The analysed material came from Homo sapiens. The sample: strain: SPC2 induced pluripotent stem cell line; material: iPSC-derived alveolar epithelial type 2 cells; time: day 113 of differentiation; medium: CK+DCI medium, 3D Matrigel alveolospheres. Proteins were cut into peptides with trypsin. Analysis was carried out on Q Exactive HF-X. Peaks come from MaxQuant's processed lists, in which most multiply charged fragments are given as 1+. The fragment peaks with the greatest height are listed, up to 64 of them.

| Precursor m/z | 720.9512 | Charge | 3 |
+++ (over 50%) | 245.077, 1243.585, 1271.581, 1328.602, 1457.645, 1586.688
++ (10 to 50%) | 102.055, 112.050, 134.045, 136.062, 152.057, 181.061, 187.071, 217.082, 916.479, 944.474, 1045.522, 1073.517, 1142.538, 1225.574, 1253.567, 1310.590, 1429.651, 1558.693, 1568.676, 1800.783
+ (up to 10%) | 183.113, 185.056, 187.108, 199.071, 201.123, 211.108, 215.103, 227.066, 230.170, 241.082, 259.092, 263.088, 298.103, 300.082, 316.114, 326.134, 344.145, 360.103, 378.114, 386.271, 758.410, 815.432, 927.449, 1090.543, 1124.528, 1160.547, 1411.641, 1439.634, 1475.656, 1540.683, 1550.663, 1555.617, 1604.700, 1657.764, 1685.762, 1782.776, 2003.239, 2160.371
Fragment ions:
y1 134.045
y2 263.088
y3 378.114
b1 386.271
b7 758.410
b8 815.432
b9 944.474
b10 1073.517
b14 1555.617
y2-H2O 245.077
y3-H2O 360.103
b9-NH3 927.449
b11-H3PO4 1142.538
b12-H3PO4 1271.581
b13-H3PO4 1328.602
b14-H3PO4 1457.645
b15-H3PO4 1586.688
b16-H3PO4 1685.762
b17-H3PO4 1800.783
a9 916.479
a10 1045.522
internal-GE 187.071
internal-VD-CO 187.108
internal-VD 215.103
internal-EE-H2O 241.082
internal-EE 259.092
internal-GEE-H2O 298.103
internal-GEE 316.114
internal-EVD-H2O 326.134
internal-EVD 344.145
imm E 102.055
whole tag 230.170
Rank 1: [TMT6plex]-RGGGSGGGEES[Phospho]EGEEVDED
Match probability: 99%
Chemical formula: C77[13C]4H127N23[15N]O43P; Precursor error: -0.6 ppm; Intensity explained: 65%